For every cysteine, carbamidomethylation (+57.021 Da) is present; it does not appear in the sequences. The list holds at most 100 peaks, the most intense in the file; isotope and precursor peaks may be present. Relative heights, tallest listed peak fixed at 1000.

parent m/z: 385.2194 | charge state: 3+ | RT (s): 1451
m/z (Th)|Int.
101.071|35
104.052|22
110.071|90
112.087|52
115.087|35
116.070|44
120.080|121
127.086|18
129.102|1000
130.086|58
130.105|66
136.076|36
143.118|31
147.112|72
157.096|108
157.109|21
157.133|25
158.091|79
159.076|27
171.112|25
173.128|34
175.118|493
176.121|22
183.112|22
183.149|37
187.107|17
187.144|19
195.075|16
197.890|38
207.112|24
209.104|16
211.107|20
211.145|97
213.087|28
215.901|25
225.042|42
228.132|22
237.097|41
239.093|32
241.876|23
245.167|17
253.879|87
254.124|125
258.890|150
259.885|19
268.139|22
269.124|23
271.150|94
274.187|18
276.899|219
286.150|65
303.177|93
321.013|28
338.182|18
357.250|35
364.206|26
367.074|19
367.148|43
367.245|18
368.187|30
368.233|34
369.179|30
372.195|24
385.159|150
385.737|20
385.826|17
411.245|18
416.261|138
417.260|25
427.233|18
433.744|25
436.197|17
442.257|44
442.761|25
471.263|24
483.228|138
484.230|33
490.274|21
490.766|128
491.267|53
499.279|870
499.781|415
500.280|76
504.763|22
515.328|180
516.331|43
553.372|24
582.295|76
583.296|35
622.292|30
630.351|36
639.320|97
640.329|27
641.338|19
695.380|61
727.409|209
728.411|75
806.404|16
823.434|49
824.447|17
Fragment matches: 175.12 = y1, 303.18 = y2, 416.26 = y3, 515.33 = y4, 630.35 = y5, 727.41 = y6, 364.21 = y6^2+, 442.26 = y7^2+, 499.28 = y8^2+, 157.10 = b2, 639.32 = b6, 490.27 = b9^2+, 157.11 = y1-18, 158.09 = y1-17, 286.15 = y2-17, 433.74 = y7-17^2+, 490.77 = y8-17^2+, 622.29 = b6-17, 129.10 = a2, 213.09 = PD internal, 271.15 = NR internal, 483.23 = NRPD internal, 101.07 = Q immonium, 112.09 = R-17 immonium, 130.11 = a2 13C, 176.12 = y1 13C, 442.76 = y7^2+ 13C, 484.23 = NRPD internal 13C, 491.27 = y8-17^2+ 13C, 499.78 = y8^2+ 13C, 500.28 = y8^2+ 13C2, 516.33 = y4 13C, 728.41 = y6 13C
Top hit: GVNRPDVLQR (prob. 99%)
Modified residues: none | Elemental formula: C48H84N18O15 | Theoretical neutral mass: 1152.6364 Da | Precursor error: +0.0 ppm | Matched intensity: 64% | Specificity: one end was not made by the enzyme

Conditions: Protease used: trypsin. The mass spectrometer was Q Exactive HF-X.